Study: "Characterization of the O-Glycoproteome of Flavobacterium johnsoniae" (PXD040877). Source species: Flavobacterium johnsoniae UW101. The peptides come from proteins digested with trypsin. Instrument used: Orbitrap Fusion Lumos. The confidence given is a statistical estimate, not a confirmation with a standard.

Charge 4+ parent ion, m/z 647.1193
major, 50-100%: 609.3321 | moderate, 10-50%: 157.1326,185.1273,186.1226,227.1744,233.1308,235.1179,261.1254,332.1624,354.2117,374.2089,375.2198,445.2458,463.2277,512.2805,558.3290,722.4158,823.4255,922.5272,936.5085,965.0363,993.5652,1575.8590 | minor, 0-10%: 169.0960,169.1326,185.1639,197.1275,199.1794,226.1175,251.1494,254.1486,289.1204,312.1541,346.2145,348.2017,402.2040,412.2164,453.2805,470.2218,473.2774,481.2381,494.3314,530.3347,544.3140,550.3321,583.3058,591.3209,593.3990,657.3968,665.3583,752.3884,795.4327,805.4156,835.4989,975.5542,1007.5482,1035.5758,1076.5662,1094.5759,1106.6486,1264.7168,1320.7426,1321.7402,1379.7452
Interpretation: AIM[+15.9949]LLVPAGKPVDSAIASLLPHLDK
Chance of being right: 99%
Mods: oxidation on M3 | Formula: C118H201N29O33S | Monoisotopic mass: 2584.4662 Da | Error: -7.0 ppm | Cleavages seen: 16 of 24 | Source protein: 6-phosphogluconate dehydrogenase, decarboxylating (Fjoh_4799, A5FAH3) | Protein positions: 70-94 | Stretches of unproven order: A1-I2, P7-K10, P11-V12, S14-A15, L23-K25
Explained peaks:
y3: 375.2198
y4: 512.2805
y5: 609.3321
y6: 722.4158
y7: 835.4989
y8: 922.5272
y9: 993.5652
y10: 1106.6486
y12: 1264.7168
y13: 1379.7452
y15: 1575.8590
y19++: 965.0363
b2: 185.1273
b3: 332.1624
b4: 445.2458
b5: 558.3290
b6: 657.3968
b13: 1321.7402
y5-H2O: 591.3209
y9-H2O: 975.5542
b5-CH4SO: 494.3314
b6-CH4SO: 593.3990
a2: 157.1326
a5: 530.3347
internal PA: 169.0960
internal VP-CO: 169.1326
internal GK: 186.1226
internal VP: 197.1275
internal LL-CO: 199.1794
internal PAG: 226.1175
internal LL: 227.1744
internal IM[+15.9949]-CO: 233.1308
internal PH: 235.1179
internal HL: 251.1494
internal IM[+15.9949]: 261.1254
internal PVD: 312.1541
internal LPH: 348.2017
internal PAGK: 354.2117
internal IM[+15.9949]L: 374.2089
internal PHLD: 463.2277
internal PVDSA: 470.2218
internal M[+15.9949]LLV: 473.2774
internal PAGKPV: 550.3321
internal PVDSAI: 583.3058